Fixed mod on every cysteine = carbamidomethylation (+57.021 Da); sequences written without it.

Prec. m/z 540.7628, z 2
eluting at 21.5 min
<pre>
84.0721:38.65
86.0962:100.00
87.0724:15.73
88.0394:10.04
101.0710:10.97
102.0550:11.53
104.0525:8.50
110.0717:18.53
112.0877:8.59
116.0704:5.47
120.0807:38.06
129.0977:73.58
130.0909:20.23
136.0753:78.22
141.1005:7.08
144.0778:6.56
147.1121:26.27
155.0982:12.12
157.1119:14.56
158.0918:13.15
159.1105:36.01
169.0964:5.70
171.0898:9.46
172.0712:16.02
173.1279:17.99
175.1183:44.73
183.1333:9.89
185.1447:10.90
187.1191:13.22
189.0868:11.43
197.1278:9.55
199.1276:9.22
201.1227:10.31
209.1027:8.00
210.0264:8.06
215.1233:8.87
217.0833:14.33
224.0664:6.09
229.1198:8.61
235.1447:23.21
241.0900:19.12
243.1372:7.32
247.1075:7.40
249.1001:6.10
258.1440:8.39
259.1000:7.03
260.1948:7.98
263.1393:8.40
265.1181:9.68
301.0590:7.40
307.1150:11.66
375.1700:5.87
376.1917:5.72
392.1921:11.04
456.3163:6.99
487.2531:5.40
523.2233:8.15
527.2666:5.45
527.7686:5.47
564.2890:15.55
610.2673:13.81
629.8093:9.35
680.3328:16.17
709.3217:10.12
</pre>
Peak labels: {"147.1121": "y1", "392.1921": "y3", "610.2673": "y5", "172.0712": "b2", "259.1000": "b3", "375.1700": "y3-NH3", "241.0900": "b3-H2O", "144.0778": "a2", "258.1440": "internal GSI", "86.0962": "imm(L/I)", "104.0525": "imm(M)"}
Matches:
1) NGSIVSMNMK, 0.95
Mods: none | Molecular formula: C43H77N13O15S2 | Backbone bonds with an ion: 5 of 9 | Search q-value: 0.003 | Protein match: Potassium voltage-gated channel subfamily B member 1 (Kcnb1, Q03717) | Position in protein: 442-451 | Organism: Mus musculus | Measured neutral mass: 1079.511 Da | Stretches of unproven order: N1-G2, I4-V5, S6-M7, N8-M9

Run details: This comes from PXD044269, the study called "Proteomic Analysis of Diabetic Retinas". organism=Mus musculus. Sample details: strain: C57BL/6J; material: retina; extract: global proteome (no glycan enrichment). Digested with trypsin. The experiment used LTQ Orbitrap Velos as its mass spectrometer.